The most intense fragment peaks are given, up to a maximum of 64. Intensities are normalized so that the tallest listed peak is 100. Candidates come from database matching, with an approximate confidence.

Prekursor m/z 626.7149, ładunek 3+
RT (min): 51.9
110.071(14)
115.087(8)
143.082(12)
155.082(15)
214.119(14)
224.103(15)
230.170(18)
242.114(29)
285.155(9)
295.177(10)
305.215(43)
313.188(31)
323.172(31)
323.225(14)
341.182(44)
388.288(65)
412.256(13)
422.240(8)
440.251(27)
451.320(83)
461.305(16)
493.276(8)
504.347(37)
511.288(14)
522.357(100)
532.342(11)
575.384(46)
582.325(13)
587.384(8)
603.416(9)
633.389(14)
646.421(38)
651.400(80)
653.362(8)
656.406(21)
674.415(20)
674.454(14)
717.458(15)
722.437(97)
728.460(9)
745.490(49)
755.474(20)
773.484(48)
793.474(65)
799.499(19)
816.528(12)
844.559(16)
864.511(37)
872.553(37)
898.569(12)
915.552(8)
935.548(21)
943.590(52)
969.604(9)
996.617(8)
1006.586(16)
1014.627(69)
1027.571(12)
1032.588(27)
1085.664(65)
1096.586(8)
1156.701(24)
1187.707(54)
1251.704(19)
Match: K[TMTpro]PGSVVAAAAAEAK[TMTpro]
Posterior probability: 0.98
Formula: C71[13C]14H146N18[15N]4O24 | Calculated monoisotopic mass: 1877.1231 Da | Precursor error: -0.1 ppm | Share of listed intensity explained: 72% | Bonds covered: 11 of 13 | Protein: Methyl-CpG-binding protein 2 (Mecp2, Q00566)
Fragment annotation:
110.071(14) [?]
115.087(8) [AA-CO internal]
143.082(12) [AA internal]
155.082(15) [PG internal]
214.119(14) [AAA internal]
224.103(15) [PGS-H2O internal]
230.170(18) [?]
242.114(29) [PGS internal]
285.155(9) [AAAA internal]
295.177(10) [?]
305.215(43) [whole tag]
313.188(31) [VAAA internal]
323.172(31) [?]
323.225(14) [?]
341.182(44) [PGSV internal]
388.288(65) [?]
412.256(13) [?]
422.240(8) [?]
440.251(27) [PGSVV internal]
451.320(83) [y1]
461.305(16) [?]
493.276(8) [?]
504.347(37) [y2-H2O]
511.288(14) [PGSVVA internal]
522.357(100) [y2]
532.342(11) [?]
575.384(46) [?]
582.325(13) [?]
587.384(8) [b3]
603.416(9) [?]
633.389(14) [y3-H2O]
646.421(38) [a4]
651.400(80) [y3]
653.362(8) [?]
656.406(21) [b4-H2O]
674.415(20) [b4]
674.454(14) [?]
717.458(15) [?]
722.437(97) [y4]
728.460(9) [?]
745.490(49) [a5]
755.474(20) [b5-H2O]
773.484(48) [b5]
793.474(65) [y5]
799.499(19) [?]
816.528(12) [?]
844.559(16) [a6]
864.511(37) [y6]
872.553(37) [b6]
898.569(12) [?]
915.552(8) [?]
935.548(21) [y7]
943.590(52) [b7]
969.604(9) [?]
996.617(8) [b8-H2O]
1006.586(16) [y8]
1014.627(69) [b8]
1027.571(12) [?]
1032.588(27) [?]
1085.664(65) [b9]
1096.586(8) [?]
1156.701(24) [b10]
1187.707(54) [?]
1251.704(19) [?]

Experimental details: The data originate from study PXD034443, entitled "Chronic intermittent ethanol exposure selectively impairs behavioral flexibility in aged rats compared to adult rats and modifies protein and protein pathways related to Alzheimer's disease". The biological material was derived from Rattus norvegicus. The sample: material: hippocampus; time: young adult (8 weeks old at start); tmt mix: ethanol gavage and water gavage rats; fraction: 3. Digestion was done with trypsin. The experiment used Q Exactive HF as its mass spectrometer.